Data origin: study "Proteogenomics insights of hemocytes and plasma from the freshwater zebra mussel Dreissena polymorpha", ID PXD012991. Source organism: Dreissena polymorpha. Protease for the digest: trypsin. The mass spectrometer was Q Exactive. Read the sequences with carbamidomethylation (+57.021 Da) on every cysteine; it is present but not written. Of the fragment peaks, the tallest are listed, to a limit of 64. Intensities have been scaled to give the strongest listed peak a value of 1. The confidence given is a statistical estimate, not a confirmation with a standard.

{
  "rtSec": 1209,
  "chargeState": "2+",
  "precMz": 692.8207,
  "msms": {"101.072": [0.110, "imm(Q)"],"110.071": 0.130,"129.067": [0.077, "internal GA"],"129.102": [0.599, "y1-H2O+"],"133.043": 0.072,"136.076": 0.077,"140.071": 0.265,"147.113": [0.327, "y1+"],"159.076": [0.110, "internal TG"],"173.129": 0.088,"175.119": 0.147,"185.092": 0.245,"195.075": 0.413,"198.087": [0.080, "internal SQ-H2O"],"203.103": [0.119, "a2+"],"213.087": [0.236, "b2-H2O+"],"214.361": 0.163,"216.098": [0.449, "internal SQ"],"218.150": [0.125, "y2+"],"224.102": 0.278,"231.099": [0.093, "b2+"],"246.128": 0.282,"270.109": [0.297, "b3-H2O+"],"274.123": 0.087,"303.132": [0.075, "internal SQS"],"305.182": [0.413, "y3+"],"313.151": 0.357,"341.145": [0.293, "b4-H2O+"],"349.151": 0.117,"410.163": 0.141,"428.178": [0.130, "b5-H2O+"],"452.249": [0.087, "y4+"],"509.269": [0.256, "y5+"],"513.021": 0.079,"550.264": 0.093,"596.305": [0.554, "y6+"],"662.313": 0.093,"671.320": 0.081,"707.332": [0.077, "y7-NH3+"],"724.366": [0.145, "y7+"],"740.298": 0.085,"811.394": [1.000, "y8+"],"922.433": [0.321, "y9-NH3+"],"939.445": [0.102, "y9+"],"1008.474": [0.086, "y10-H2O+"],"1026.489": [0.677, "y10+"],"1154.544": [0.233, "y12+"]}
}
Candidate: ETGASQSQSGFSAK (99%)
PTMs: none | Formula: C56H89N17O24 | Theoretical neutral mass: 1383.6266 Da | Taxon: Dreissena polymorpha | Neutral mass: 1383.627 Da | Order not fixed by the main ion series: E1-T2, G3-A4